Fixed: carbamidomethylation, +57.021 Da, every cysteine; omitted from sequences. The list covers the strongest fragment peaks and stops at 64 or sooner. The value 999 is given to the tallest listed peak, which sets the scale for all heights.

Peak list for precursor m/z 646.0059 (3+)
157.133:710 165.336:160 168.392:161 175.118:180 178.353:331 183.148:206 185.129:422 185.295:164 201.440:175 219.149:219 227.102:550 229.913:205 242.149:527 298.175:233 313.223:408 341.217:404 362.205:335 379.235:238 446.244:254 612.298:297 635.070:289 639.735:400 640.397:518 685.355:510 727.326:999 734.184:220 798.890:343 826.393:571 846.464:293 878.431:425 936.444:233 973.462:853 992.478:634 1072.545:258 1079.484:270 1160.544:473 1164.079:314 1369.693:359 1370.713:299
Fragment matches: 157.133: a2 | 185.129: b2 | 227.102: internal PE | 242.149: b3 | 298.175: internal PLS | 313.223: a4 | 341.217: b4 | 362.205: y4 | 612.298: y6 | 685.355: y13^2+ | 727.326: y7 | 826.393: y8 | 846.464: b9-H2O | 973.462: y9 | 1072.545: y10 | 1369.693: y13
Suggested sequence: AIGVPEPLSVFVDSYGTGK (confidence 0.99)
Modifications: none; Precursor error: -1.6 ppm; Matched intensity: 54%; Source protein: S-adenosylmethionine synthase 4 (METK4, Q9LUT2); Taxon: Arabidopsis thaliana; Order taken from the database: A1-I2, P5-E6, P7-S9, S14-Y15, G16-K19

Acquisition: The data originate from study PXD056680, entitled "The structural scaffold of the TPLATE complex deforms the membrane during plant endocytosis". Species sampled: Arabidopsis thaliana. enzyme=trypsin.